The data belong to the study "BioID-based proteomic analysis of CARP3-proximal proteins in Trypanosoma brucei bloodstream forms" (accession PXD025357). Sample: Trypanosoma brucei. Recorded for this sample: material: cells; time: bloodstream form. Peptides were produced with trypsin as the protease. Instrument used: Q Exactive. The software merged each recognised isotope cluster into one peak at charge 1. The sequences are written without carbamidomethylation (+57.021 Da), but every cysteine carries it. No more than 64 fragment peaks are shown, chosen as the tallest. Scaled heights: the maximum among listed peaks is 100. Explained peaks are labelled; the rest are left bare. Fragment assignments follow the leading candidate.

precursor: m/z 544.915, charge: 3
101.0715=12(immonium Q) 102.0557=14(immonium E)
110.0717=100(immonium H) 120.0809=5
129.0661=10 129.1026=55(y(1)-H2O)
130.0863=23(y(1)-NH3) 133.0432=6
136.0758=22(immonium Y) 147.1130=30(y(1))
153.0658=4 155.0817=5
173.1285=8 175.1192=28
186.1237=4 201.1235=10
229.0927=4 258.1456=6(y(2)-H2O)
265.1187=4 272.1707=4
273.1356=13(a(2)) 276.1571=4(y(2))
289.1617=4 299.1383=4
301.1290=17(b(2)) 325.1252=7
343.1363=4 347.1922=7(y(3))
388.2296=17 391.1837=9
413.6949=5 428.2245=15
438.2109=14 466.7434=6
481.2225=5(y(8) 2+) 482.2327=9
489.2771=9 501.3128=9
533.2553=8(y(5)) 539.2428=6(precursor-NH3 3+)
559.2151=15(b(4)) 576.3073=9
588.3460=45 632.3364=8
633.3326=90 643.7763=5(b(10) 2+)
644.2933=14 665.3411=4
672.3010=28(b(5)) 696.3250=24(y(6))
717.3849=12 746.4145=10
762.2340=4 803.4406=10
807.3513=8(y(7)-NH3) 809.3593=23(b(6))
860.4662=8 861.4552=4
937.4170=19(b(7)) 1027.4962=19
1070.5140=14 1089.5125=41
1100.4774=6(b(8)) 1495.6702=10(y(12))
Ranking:
1) HYEELHQYGEAEK 99%
PTMs: none
Elemental formula: C72H101N19O25
Calculated mass: 1631.7216 Da
Backbone bonds with an ion: 10 of 12